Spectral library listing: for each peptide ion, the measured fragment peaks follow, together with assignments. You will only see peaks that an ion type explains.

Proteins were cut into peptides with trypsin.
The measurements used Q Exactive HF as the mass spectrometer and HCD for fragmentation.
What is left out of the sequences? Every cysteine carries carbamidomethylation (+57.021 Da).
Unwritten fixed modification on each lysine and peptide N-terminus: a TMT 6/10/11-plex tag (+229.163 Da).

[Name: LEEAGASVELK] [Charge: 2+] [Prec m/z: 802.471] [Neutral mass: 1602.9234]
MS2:
    230.170,100 = cleaved tag
    315.259,17 = a1
    343.254,21 = b1
    376.276,33 = y1
    444.302,8 = a2
    472.297,21 = b2
    489.360,19 = y2
    573.345,8 = a3
    600.392,3 = y3-H2O
    601.340,22 = b3
    618.402,8 = y3
    672.377,8 = b4
    717.472,2 = y4
    729.398,7 = b5
    772.440,2 = a6
    800.436,5 = b6
    804.503,4 = y5
    869.457,5 = b7-H2O
    887.467,6 = b7
    932.562,6 = y7
    968.524,4 = b8-H2O
    986.536,2 = b8
    1003.600,5 = y8
    1115.579,5 = b9
Confidence: confident, 99%